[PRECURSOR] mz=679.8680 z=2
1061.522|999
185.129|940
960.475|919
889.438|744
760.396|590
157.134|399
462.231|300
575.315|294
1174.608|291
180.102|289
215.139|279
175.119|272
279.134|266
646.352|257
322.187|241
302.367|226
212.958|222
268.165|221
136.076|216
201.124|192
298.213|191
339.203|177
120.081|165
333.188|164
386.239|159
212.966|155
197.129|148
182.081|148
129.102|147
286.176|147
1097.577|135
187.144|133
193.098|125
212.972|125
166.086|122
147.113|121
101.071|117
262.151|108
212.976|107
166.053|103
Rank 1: LALTAENAIEASR
Assignment confidence: firm
Calculated mass: 1357.7201 Da
Explained intensity: 69%
Precursor neutral mass: 1357.721 Da
Matched peaks: 157.134 -> a2, 175.119 -> y1, 185.129 -> b2, 187.144 -> int. LT-28, 197.129 -> int. LT-18, 215.139 -> int. LT, 262.151 -> y2, 268.165 -> int. ALT-18, 286.176 -> int. ALT, 298.213 -> b3, 333.188 -> y3, 462.231 -> y4, 575.315 -> y5, 646.352 -> y6, 760.396 -> y7, 889.438 -> y8, 960.475 -> y9, 1061.522 -> y10, 1097.577 -> b11, 1174.608 -> y11

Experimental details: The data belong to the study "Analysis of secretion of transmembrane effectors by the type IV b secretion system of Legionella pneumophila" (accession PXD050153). Organism(s): Legionella pneumophila. The protein sample was treated with trypsin for digestion. Note that the data were acquired on Q Exactive with HCD fragmentation.